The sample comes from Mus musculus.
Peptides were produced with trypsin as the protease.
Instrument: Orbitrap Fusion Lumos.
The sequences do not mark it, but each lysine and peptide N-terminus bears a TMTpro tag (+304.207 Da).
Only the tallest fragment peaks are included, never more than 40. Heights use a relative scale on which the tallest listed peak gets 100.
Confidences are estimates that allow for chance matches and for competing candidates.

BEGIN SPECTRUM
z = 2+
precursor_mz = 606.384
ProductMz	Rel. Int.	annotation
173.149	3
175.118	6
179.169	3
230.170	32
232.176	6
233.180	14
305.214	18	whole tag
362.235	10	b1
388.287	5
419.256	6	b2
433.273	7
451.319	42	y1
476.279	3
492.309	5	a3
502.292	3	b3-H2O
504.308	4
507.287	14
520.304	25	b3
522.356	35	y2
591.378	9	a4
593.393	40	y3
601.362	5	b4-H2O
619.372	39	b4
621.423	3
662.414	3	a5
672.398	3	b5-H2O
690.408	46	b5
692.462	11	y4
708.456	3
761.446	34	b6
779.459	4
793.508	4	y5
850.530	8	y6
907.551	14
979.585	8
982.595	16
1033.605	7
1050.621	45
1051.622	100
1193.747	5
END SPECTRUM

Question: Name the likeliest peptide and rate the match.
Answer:
1) GGTVAAK (0.99)

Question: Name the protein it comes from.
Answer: Peroxisomal multifunctional enzyme type 2 (Hsd17b4, P51660), residues 656 to 662.